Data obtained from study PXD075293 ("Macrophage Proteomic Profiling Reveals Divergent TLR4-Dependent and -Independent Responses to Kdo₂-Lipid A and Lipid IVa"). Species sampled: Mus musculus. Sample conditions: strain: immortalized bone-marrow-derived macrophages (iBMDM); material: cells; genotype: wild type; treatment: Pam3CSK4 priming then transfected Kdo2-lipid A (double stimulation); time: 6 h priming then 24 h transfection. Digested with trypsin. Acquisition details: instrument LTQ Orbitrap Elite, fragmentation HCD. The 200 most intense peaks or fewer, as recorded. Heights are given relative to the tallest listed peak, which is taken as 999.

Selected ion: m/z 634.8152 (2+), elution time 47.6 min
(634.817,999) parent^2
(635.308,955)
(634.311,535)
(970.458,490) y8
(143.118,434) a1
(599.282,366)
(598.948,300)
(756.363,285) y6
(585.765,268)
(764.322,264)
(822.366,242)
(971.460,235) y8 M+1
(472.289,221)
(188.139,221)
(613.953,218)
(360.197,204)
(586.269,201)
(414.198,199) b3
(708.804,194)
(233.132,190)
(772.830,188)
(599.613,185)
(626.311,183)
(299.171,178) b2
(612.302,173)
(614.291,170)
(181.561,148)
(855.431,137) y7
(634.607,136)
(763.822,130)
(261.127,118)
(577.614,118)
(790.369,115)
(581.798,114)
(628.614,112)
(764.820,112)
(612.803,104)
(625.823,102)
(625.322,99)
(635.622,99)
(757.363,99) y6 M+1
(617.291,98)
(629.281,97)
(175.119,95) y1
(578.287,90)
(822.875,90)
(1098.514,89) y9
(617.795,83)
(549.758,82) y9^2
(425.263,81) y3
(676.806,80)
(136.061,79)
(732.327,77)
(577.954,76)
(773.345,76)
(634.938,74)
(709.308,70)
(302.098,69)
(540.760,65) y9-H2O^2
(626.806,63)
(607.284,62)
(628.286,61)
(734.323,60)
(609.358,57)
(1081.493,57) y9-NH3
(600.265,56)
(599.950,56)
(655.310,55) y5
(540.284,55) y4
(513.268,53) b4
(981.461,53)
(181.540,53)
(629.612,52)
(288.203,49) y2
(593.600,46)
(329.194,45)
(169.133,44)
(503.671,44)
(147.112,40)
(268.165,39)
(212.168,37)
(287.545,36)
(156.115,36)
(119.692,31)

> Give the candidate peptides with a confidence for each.
- [+57.0215]-LQDVTDDHIR | 85%

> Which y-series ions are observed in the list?
y1, y2, y3, y4, y5, y6, y7, y8 and y9.